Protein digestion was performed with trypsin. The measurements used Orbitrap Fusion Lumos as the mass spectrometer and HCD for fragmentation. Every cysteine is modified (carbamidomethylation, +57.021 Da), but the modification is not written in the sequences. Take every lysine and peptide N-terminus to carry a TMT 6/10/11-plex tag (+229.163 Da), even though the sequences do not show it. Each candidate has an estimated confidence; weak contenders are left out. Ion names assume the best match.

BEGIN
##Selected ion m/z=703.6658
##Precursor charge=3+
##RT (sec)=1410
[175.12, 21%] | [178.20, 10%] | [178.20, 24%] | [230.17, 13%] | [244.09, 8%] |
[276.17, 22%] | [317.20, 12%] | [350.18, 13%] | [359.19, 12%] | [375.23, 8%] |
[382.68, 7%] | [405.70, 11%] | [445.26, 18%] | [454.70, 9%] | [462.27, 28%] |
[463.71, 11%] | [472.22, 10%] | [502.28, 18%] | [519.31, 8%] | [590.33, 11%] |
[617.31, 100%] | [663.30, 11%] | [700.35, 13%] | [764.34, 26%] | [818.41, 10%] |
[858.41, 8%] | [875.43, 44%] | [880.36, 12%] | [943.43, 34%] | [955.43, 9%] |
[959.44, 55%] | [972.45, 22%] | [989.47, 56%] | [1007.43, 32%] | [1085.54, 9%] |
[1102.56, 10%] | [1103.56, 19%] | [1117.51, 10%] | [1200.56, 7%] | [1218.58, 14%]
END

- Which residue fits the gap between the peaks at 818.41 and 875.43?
  The peaks are 57.02 apart, matching glycine (G) with residue mass 57.02.

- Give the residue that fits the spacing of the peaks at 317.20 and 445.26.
  With a residue mass of 128.06, glutamine (Q) matches the gap of 128.06.

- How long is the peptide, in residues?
  The peptide is 17 residues long.

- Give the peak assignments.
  [(175.12, "y1"), (276.17, "y2"), (375.23, "y3"), (462.27, "y4"), (590.33, "y5"), (818.41, "y7"), (875.43, "y8"), (989.47, "y9"), (1102.56, "y10"), (317.20, "b1"), (445.26, "b2"), (502.28, "b3"), (617.31, "b4"), (764.34, "b5"), (1007.43, "b7"), (858.41, "y8-NH3"), (972.45, "y9-NH3"), (1085.54, "y10-NH3"), (1200.56, "y11-NH3"), (700.35, "b5-CH4SO"), (943.43, "b7-CH4SO"), (244.09, "QD internal"), (230.17, "whole tag")]

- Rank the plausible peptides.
  SQGDM[Oxidation]QDLNGNNQSVTR
Certainty: very strong, 99%

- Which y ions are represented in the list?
  y1, y2, y3, y4, y5, y7, y8, y9 and y10.

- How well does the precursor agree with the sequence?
  By calculation the m/z is 703.6658, which means an error of 0.0 ppm.

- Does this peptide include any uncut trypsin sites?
  Count: 0.

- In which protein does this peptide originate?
  Signal transducer and activator of transcription 3 (Stat3, P42227), residues 181 to 197.